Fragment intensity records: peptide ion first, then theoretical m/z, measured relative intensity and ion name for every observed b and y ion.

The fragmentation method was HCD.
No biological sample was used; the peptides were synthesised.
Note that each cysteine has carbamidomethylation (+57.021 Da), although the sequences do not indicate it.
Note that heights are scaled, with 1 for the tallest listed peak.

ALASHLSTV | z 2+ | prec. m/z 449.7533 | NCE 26
714.38 <1.000> [y7]
185.13 <0.435> [b2]
118.09 <0.187> [y1]
219.13 <0.144> [y2]
680.37 <0.139> [b7]
643.34 <0.133> [y6]
781.42 <0.112> [b8]
593.34 <0.091> [b6]
827.46 <0.072> [y8]
556.31 <0.072> [y5]
414.23 <0.047> [y8²⁺]
480.26 <0.040> [b5]
256.17 <0.027> [b3]
110.07 <0.014> [immonium H]
391.21 <0.014> [b8²⁺]
340.69 <0.013> [b7²⁺]
306.17 <0.009> [y3]
419.25 <0.007> [y4]
357.69 <0.007> [y7²⁺]

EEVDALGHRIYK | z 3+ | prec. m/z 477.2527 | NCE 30
536.80 <1.000> [y9²⁺]
586.33 <0.584> [y10²⁺]
479.29 <0.449> [y8²⁺]
443.77 <0.273> [y7²⁺]
387.22 <0.257> [y6²⁺]
773.44 <0.194> [y6]
147.11 <0.177> [y1]
310.18 <0.066> [y2]
358.71 <0.058> [y5²⁺]
259.09 <0.055> [b2]
579.36 <0.043> [y4]
886.53 <0.036> [y7]
650.85 <0.035> [y11²⁺]

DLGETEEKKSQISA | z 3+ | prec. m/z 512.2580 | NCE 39
177.09 <1.000> [y2]
229.12 <0.566> [b2]
653.83 <0.432> [y12²⁺]
761.45 <0.251> [y7]
560.80 <0.235> [y10²⁺]
890.49 <0.193> [y8]
633.36 <0.189> [y6]
1019.54 <0.109> [y9]
510.27 <0.105> [y9²⁺]
290.17 <0.101> [y3]
286.14 <0.097> [b3]
1120.58 <0.071> [y10]
445.75 <0.043> [y8²⁺]

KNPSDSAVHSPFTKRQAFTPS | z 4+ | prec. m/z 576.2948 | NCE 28
203.10 <1.000> [y2]
700.69 <0.883> [b19³⁺]
687.34 <0.141> [y19³⁺]
667.01 <0.126> [b18³⁺]
512.25 <0.123> [b10²⁺]
468.73 <0.086> [b9²⁺]
243.15 <0.075> [b2]
304.15 <0.068> [y3]
700.33 <0.066> [b7]
752.39 <0.054> [y13²⁺]
799.39 <0.053> [b8]
542.26 <0.039> [b5]
640.34 <0.035> [y11²⁺]
683.86 <0.034> [y12²⁺]
587.64 <0.034> [y16³⁺]
560.77 <0.026> [b11²⁺]
725.36 <0.026> [y20³⁺]
880.96 <0.022> [y16²⁺]
501.93 <0.022> [y13³⁺]
617.99 <0.021> [b17³⁺]
634.31 <0.017> [b12²⁺]
936.45 <0.016> [b9]
106.05 <0.014> [y1]
981.99 <0.012> [y18²⁺]
1023.49 <0.011> [b10]
837.44 <0.011> [y15²⁺]
629.29 <0.011> [b6]
801.92 <0.010> [y14²⁺]
654.99 <0.009> [y18³⁺]
499.59 <0.008> [b14³⁺]
1000.01 <0.007> [b18²⁺]
1279.68 <0.007> [y11]
1035.56 <0.005> [y9]
350.67 <0.005> [b7²⁺]
518.28 <0.005> [y9²⁺]
400.20 <0.004> [b8²⁺]